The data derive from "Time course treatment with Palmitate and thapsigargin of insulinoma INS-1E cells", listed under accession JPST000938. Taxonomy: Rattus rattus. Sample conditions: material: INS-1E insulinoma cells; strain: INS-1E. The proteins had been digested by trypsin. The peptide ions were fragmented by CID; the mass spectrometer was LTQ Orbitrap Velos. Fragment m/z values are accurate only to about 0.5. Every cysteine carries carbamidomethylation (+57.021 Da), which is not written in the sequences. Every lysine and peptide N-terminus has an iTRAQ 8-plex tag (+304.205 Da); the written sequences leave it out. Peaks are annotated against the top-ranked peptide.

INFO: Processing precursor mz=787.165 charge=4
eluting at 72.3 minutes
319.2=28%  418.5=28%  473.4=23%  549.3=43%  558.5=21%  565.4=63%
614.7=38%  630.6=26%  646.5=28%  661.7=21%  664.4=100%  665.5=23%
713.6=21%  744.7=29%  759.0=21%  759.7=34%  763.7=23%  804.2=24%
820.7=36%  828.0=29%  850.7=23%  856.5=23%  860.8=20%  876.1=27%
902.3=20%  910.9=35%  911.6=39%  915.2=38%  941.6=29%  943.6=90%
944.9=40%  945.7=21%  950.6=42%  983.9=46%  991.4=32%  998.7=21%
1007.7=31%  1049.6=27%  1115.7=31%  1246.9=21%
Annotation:
319.2,y3
418.5,y4
565.4,y5
664.4,y6
763.7,y7
820.7,y8
1049.6,y10
850.7,y15++
915.2,y16++
950.6,y17++
646.5,b3
759.7,b4
473.4,b6++
1246.9,b9
804.2,b12++
860.8,b13++
910.9,b14++
941.6,y17-H2O++
1115.7,b8-H2O
902.3,b14-H2O++
665.5,y6 isotope
Peptide call: VELLGETSIAECLTYLDNGVVFVGSR, almost certain
Mods: only the fixed ones
Formula: C132[13C]7H225N34[15N]O45S
Cleavages seen: 16 of 25
Protein: DNA damage-binding protein 1 (Ddb1, Q9ESW0)
Residues: 302-327
Observed mass: 3144.631 Da
Residues the ladder does not order: V1-L3, G5-E6, T7-I9, Y15-L16, D17-N18, G24-R26